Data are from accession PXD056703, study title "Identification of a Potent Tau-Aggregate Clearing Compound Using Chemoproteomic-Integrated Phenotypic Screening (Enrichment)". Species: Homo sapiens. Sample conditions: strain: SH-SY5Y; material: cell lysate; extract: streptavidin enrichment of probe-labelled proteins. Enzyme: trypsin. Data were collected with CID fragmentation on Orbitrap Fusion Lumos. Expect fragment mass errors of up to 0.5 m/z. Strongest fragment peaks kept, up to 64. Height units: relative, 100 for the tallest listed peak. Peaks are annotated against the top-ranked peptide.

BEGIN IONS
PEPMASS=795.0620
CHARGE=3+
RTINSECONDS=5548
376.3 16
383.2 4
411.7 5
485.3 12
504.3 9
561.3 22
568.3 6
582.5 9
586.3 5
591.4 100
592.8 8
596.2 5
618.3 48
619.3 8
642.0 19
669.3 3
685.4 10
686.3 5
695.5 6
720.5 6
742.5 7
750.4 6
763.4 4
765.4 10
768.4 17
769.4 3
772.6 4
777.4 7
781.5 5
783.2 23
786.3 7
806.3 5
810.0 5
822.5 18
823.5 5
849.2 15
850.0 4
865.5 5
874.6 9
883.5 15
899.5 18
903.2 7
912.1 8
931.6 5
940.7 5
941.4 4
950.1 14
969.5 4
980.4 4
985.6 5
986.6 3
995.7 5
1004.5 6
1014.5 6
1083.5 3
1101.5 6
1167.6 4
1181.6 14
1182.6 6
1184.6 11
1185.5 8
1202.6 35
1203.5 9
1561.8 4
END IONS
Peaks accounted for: y1 +K(tmt) (376.3), y2 +Q (504.3), y3 +G (561.3), y4 +G (618.3), y5 +F (765.4), y5^2 (383.2), y6 +G (822.5), y6^2 (411.7), y7 +F (969.5), y9 +PD (1181.6), y9^2 (591.4), y11^2 +ST (685.4), y12^2 +N (742.5), y14^2 +VN (849.2), y15^2 +T (899.5), y16^2 +T (950.1), y17^2 +A (985.6), b7 (586.3), b9 +TV (786.3), b11 +NN (1014.5), b12 +S (1101.5), b13 +T (1202.6), b16 +PDF (1561.8), b16^2 (781.5), b17^2 +G (810.0), b18^2 +F (883.5), b19^2 +G (912.1), b21^2 +GQ (1004.5), b7-18 (568.3), b8-18 (669.3), b9-18 (768.4), b12-18 (1083.5), b13-18 (1184.6), b13-18^2 (592.8), b18-18^2 (874.6), b6 or y7^2 (485.3), y4+i (619.3), b9-18+i (769.4), y6+i (823.5), y9+i (1182.6), b13+i (1203.5)
Match: IGGDAATTVNNSTPDFGFGGQK(tmt) - 0.99
Matched intensity: 77% | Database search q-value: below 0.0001 | Protein: Far upstream element-binding protein 2 (KHSRP, Q92945) | Protein positions: 88-109 | Precursor neutral mass: 2382.164 Da | Order not fixed by the main ion series: I1-A5, P14-D15